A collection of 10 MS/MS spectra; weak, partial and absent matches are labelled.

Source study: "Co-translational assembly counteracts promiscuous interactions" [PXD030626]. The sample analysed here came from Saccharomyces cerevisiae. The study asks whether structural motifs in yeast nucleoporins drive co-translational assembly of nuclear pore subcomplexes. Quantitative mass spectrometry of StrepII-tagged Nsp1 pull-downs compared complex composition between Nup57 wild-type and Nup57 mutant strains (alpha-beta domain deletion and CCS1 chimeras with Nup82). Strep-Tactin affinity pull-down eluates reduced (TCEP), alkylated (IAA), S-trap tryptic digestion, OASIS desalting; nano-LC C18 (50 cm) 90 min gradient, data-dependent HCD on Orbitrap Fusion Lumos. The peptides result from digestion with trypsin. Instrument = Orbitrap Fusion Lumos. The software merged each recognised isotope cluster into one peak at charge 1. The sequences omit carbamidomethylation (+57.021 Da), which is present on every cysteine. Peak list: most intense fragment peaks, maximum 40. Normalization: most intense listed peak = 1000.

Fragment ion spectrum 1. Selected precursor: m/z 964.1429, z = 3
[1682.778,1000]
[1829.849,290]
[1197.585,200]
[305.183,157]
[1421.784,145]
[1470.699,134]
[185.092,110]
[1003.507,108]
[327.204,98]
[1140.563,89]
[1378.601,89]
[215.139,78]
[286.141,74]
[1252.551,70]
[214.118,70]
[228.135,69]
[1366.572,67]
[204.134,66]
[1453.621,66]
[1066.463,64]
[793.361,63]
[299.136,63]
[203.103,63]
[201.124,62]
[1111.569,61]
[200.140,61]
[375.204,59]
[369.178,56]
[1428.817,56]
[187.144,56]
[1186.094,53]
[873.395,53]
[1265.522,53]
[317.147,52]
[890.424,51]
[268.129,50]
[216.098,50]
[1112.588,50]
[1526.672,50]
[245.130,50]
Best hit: TTTSQTLVNLFPDSWGHIQNDDITGK with an M+2 precursor, probability 90%
Modifications: none; Intensity explained: 78%; Observed mass: 2889.407 Da (M+2 peak)
Ions assigned: 1682.78 [y15]; 1829.85 [y16]; 1197.59 [y11]; 305.18 [y3]; 1470.70 [y13]; 185.09 [b2-H2O]; 1003.51 [y9]; 327.20 [internal LVN]; 1140.56 [y10]; 215.14 [internal TL]; 286.14 [b3-H2O]; 214.12 [internal VN]; 228.14 [internal NL]; 204.13 [y2]; 793.36 [y14^2]; 299.14 [internal TSQ-H2O]; 203.10 [b2]; 201.12 [y4-NH3^2]; 200.14 [internal NL-CO]; 375.20 [internal NLF]; 187.14 [internal TL-CO]; 873.40 [y8-NH3]; 317.15 [internal TSQ]; 890.42 [y8]; 216.10 [internal SQ]; 245.13 [internal FP]

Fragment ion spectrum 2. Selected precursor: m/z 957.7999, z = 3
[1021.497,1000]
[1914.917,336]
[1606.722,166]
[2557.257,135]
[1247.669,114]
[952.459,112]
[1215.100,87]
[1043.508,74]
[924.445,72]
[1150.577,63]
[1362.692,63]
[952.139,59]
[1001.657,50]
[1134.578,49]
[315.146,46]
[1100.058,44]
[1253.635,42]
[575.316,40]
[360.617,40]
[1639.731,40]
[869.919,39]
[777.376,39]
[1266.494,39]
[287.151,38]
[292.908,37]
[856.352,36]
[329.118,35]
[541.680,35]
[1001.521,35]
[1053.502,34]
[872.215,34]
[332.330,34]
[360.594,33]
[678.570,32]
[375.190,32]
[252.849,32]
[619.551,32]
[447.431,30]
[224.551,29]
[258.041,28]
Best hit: QWQETLSQMELLDLLPFSDELSAR with a sodium ion in place of a proton (+21.982 Da); the site is not settled, probability 90%
Observed mass: 2870.378 Da
Ions assigned: 1021.50 [y9]; 1606.72 [b13-H2O]; 2557.26 [y22]; 1247.67 [y11]; 1215.10 [y21^2]; 1043.51 [y18^2]; 924.45 [y8]; 1150.58 [y20^2]; 1362.69 [y12]; 1134.58 [y10]; 315.15 [b2]; 1100.06 [y19^2]; 575.32 [y5]; 777.38 [y7]; 287.15 [a2]

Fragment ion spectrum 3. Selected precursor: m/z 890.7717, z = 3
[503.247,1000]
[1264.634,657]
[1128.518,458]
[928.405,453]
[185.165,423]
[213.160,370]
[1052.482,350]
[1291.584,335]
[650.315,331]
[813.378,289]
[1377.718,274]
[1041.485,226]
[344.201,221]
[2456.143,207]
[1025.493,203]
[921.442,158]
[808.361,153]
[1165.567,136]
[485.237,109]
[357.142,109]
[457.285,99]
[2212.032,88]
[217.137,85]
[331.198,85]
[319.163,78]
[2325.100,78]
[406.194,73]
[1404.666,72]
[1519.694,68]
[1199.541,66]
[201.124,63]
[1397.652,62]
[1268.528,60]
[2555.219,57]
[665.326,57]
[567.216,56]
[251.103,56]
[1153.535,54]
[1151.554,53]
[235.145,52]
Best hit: IVMILQGHEQDIYSLDYFPSGDK with an M+2 precursor, probability 99%
Modifications: none; Intensity explained: 79%; Observed mass: 2669.293 Da (M+2 peak)
Ions assigned: 503.25 [y5]; 1264.63 [b11]; 1128.52 [y10]; 928.41 [y8]; 185.17 [a2]; 213.16 [b2]; 1291.58 [y11]; 650.32 [y6]; 813.38 [y7]; 1377.72 [b12]; 1041.49 [y9]; 344.20 [b3]; 2456.14 [y21]; 485.24 [y5-H2O]; 357.14 [internal PSGD]; 457.29 [b4]; 2212.03 [y19]; 319.16 [y3]; 2325.10 [y20]; 406.19 [y4]; 1404.67 [y12]; 1519.69 [y13]; 201.12 [internal SL]; 2555.22 [y22]; 251.10 [internal YS]

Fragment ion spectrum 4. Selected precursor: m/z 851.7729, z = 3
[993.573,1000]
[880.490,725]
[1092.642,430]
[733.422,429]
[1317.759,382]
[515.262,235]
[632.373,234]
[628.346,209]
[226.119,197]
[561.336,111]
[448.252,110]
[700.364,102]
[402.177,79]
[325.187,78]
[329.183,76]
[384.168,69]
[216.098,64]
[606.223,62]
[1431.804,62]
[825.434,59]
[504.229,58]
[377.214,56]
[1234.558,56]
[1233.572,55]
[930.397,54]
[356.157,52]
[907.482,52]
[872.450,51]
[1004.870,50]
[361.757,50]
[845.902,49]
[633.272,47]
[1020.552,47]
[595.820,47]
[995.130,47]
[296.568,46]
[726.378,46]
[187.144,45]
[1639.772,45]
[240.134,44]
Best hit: WSQLITNEM[+15.9949]NPQVLFTALATTR with an M+3 precursor, probability 90% or WSQLITN[+0.9840]EM[+15.9949]NPQVLFTALATTR with an M+2 precursor, probability 5%
Deamidation and a 13C precursor both add about 1 Da.
Modifications: oxidation on M9; Intensity explained: 81%; Observed mass: 2552.297 Da (M+3 peak)
Ions assigned (top candidate): 993.57 [y9]; 880.49 [y8]; 1092.64 [y10]; 733.42 [y7]; 1317.76 [y12]; 515.26 [b4]; 632.37 [y6]; 628.35 [b5]; 226.12 [internal PQ]; 561.34 [y5]; 448.25 [y4]; 402.18 [b3]; 325.19 [internal PQV]; 329.18 [internal SQL]; 384.17 [b3-H2O]; 216.10 [internal SQ]; 1431.80 [y13]; 825.43 [b7-H2O]; 377.21 [y3]

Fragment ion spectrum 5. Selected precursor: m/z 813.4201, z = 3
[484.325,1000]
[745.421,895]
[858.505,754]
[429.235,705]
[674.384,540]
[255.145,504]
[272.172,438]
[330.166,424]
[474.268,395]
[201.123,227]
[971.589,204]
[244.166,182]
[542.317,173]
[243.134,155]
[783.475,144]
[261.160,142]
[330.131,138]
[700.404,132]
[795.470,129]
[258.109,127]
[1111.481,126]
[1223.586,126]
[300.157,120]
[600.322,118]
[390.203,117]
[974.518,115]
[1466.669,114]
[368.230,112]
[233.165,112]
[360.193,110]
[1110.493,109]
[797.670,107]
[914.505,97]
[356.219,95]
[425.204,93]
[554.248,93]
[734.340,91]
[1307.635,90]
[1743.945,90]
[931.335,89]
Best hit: LFEMGFQEQLNELLASLPTTR with an M+1 precursor, probability 90%
Modifications: none; Intensity explained: 39%; Observed mass: 2437.238 Da (M+1 peak)
Ions assigned: 745.42 [y7]; 858.51 [y8]; 674.38 [y6]; 474.27 [y4]; 971.59 [y9]; 261.16 [b2]; 1223.59 [b10]; 300.16 [internal PTT]; 390.20 [b3]; 1466.67 [b12]; 233.17 [a2]; 1110.49 [b9]; 356.22 [internal ELL]

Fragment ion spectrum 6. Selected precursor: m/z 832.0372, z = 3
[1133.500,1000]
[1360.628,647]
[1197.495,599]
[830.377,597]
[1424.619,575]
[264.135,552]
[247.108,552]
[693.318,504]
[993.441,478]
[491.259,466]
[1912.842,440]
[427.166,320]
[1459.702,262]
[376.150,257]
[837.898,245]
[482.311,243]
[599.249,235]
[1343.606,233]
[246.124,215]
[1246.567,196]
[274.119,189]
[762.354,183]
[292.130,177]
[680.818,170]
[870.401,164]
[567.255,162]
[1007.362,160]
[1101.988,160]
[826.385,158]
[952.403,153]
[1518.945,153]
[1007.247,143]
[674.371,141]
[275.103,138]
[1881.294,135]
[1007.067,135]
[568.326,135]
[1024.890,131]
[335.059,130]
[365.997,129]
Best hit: QYTSTSSSQVNLGM[+15.9949]YHSDTNTR with an M+1 precursor, probability 90%
Modifications: oxidation on M14; Intensity explained: 67%; Observed mass: 2493.090 Da (M+1 peak)
Ions assigned: 1133.50 [y10-CH4SO]; 1360.63 [y12-CH4SO]; 1197.50 [y10]; 830.38 [y7]; 1424.62 [y12]; 264.14 [a2]; 693.32 [y6]; 993.44 [y8]; 491.26 [y4]; 1912.84 [y17]; 1459.70 [y13-CH4SO]; 376.15 [b3-NH3]; 599.25 [y10^2]; 274.12 [b2-H2O]; 762.35 [y13^2]; 292.13 [b2]; 567.26 [y10-CH4SO^2]; 826.39 [y14^2]; 952.40 [b9-H2O]; 275.10 [b2-NH3]

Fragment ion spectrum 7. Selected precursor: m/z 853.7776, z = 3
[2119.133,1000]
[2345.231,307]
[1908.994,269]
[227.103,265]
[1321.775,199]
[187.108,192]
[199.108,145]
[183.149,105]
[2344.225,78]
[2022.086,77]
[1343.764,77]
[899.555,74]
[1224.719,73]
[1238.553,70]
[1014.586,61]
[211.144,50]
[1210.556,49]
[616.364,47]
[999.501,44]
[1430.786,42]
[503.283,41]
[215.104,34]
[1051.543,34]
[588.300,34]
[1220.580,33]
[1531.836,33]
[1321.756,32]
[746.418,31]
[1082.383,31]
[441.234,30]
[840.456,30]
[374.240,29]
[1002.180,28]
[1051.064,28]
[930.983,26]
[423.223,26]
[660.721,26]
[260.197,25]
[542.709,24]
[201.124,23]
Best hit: no confident match
Observed mass: 2558.311 Da

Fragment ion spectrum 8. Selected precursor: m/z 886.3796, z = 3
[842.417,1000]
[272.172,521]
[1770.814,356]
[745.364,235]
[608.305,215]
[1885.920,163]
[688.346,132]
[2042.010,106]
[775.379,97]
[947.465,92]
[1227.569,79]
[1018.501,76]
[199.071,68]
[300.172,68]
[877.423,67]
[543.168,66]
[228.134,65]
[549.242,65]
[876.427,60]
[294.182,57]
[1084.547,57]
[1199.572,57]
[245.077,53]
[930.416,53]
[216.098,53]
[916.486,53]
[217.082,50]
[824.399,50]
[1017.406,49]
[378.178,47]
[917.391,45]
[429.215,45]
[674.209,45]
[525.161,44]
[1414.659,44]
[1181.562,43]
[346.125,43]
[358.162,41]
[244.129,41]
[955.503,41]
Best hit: ESEEADDLQVDDEYAATSGIMDPR with an M+1 precursor, probability 90%
Modifications: none; Intensity explained: 29%; Observed mass: 2656.117 Da (M+1 peak)
Ions assigned: 272.17 [y2]; 688.35 [y6]; 775.38 [y7]; 947.47 [y9]; 1018.50 [y10]; 199.07 [b2-H2O]; 877.42 [y8 isotope]; 876.43 [y8]; 217.08 [b2]; 1017.41 [b9]; 1181.56 [y11]; 346.13 [b3]; 244.13 [internal AAT]

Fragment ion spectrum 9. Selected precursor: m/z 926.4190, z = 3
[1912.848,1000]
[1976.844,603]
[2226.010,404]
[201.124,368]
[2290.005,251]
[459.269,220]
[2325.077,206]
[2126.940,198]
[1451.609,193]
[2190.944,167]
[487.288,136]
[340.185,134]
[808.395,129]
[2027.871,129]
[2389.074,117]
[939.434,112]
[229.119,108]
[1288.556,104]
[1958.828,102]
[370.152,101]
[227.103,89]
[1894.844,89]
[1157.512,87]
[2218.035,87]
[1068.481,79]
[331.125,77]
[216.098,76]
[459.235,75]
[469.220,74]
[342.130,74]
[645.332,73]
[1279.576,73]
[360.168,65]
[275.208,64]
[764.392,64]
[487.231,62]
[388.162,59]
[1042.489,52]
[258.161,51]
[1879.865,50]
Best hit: DLSQDPEIVN[+0.9840]TLYMDYDNYPDKK, probability 60% or DLSQ[+0.9840]DPEIVNTLYMDYDNYPDKK, probability 25%
Observed mass: 2776.235 Da
Ions assigned (top candidate): 201.12 [a2]; 1451.61 [y11]; 487.29 [y4]; 229.12 [b2]; 1288.56 [y10]; 1157.51 [y9]; 275.21 [y2]; 764.39 [y6]; 1042.49 [y8]; 1879.87 [y15]

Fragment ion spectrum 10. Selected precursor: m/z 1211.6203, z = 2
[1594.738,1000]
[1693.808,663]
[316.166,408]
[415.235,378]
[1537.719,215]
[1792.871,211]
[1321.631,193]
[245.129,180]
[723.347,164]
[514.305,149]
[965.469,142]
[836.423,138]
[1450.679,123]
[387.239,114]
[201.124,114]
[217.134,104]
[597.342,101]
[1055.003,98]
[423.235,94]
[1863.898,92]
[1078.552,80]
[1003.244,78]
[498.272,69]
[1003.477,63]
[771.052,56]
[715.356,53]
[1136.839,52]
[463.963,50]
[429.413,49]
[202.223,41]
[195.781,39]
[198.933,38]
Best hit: SIIPFAVVGSENEIEINGETFR with an M+1 precursor, probability 99%
Modifications: none; Intensity explained: 83%; Observed mass: 2421.226 Da (M+1 peak)
Ions assigned: 1594.74 [y14]; 1693.81 [y15]; 316.17 [internal PFA]; 415.24 [internal PFAV]; 1537.72 [y13]; 1792.87 [y16]; 1321.63 [y11]; 245.13 [internal PF]; 723.35 [y6]; 514.31 [internal PFAVV]; 965.47 [y8]; 836.42 [y7]; 1450.68 [y12]; 201.12 [b2]; 217.13 [internal PF-CO]; 423.24 [y3]; 1863.90 [y17]; 1078.55 [y9]